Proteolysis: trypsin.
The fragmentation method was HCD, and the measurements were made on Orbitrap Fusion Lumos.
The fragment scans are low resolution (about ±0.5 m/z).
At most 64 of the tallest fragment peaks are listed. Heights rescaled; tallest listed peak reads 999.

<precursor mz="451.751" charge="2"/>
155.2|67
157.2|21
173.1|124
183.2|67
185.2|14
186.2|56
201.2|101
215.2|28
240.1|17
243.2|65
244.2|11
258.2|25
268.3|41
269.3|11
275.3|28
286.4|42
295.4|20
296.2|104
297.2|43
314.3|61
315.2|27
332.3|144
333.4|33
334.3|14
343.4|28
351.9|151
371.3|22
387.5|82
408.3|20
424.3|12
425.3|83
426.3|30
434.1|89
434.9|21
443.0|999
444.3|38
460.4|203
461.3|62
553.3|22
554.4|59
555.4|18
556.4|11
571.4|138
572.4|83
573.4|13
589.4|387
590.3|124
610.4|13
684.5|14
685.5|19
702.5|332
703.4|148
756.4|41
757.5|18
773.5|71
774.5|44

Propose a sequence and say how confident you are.
1. EALEQGKK - 99%

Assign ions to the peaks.
prec-18^2+ (443.0), y5 (589.4), y6 (702.5), y4 (460.4), y6^2+ (351.9), y6 isotope (703.4), y3 (332.3), b5 or y5-18 (571.4), y5 isotope (590.3), a2 (173.1), b3-18 (296.2), b2 (201.2), b4-18 (425.3), y7^2+ (387.5), y7 (773.5), b2-18 (183.2), y4 isotope (461.3), b5-17 (554.4), y7 isotope (774.5), b4-18 isotope (426.3), y2 (275.3), y2-17 (258.2), b5-18 (553.3), y5^2+ (295.4), b5-17 isotope (555.4), b6-18 (610.4)

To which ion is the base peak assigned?
The peak at m/z 443.0 comes from prec-18^2+, that is, the whole peptide after loss of water.

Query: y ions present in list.
y2, y3, y4, y5, y6 and y7.

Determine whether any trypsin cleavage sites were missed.
1 found, after K7.

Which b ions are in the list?
b2.